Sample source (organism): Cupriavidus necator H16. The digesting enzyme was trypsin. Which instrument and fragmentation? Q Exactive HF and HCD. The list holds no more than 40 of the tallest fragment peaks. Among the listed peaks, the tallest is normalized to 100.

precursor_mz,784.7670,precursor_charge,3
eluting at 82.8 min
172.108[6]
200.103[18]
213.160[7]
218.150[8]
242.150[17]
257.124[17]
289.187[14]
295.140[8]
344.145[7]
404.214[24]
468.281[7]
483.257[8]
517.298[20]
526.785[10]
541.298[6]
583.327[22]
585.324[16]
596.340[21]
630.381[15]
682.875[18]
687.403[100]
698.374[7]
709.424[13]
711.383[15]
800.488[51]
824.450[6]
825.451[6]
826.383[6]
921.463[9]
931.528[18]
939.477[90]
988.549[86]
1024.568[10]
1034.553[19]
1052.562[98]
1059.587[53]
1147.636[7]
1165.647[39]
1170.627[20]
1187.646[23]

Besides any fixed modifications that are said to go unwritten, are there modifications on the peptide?
None.

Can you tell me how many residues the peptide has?
A total of 23 residues.

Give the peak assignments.
218.150 -> y2, 289.187 -> y3, 404.214 -> y4, 517.298 -> y5, 630.381 -> y6, 687.403 -> y7, 800.488 -> y8, 931.528 -> y9, 988.549 -> y10, 1059.587 -> y11, 1187.646 -> y12, 468.281 -> b5, 596.340 -> b6, 709.424 -> b7, 824.450 -> b8, 939.477 -> b9, 1052.562 -> b10, 1165.647 -> b11, 1170.627 -> y12-NH3, 585.324 -> y12-H2O²⁺, 921.463 -> b9-H2O, 1034.553 -> b10-H2O, 1147.636 -> b11-H2O, 1024.568 -> a10, 172.108 -> internal QA-CO, 200.103 -> internal QA, 242.150 -> internal QI, 257.124 -> internal QAG, 344.145 -> internal IDD, 483.257 -> internal PASVQ, 825.451 -> b8 iso1

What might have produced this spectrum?
LPASVQIDDLIQAGMIGLLDAAK, probable

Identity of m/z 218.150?
The peak at m/z 218.150 belongs to y2, i.e. the last 2 residues (AK), charge 1+.